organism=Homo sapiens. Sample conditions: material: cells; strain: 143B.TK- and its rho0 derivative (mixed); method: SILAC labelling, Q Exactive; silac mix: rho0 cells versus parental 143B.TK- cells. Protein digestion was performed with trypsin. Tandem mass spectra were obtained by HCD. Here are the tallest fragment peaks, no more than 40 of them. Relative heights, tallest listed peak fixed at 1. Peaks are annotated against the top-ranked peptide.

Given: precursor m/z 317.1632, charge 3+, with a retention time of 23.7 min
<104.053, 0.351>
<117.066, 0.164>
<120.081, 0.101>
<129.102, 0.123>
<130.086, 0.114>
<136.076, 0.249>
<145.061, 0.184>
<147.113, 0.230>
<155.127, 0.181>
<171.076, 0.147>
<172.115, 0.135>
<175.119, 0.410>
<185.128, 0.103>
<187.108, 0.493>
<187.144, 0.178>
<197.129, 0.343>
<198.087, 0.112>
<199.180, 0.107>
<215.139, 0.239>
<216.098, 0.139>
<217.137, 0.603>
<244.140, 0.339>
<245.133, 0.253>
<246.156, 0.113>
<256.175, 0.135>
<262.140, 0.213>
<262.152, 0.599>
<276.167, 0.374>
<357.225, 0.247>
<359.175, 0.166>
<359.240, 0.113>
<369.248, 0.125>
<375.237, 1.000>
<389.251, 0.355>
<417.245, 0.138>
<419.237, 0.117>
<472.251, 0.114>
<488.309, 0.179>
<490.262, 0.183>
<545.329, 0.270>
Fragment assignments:
175.119  y1 +R
262.152  y2 +S
375.237  y3 +L
490.262  y4 +D
245.133  b2 +MI
359.175  b3 +N
244.140  y2-H2O
357.225  y3-H2O
472.251  y4-H2O
217.137  a2
198.087  internal NT-H2O
216.098  internal NT
104.053  M immonium
First choice: MINTDLSR (confidence 99%)
Mods: none
Chemical formula: C38H68N12O14S
Intensity explained: 46%
Bond coverage: 6 of 7
Taxon: Homo sapiens
Precursor neutral mass: 948.468 Da
Order not fixed by the main ion series: M1-I2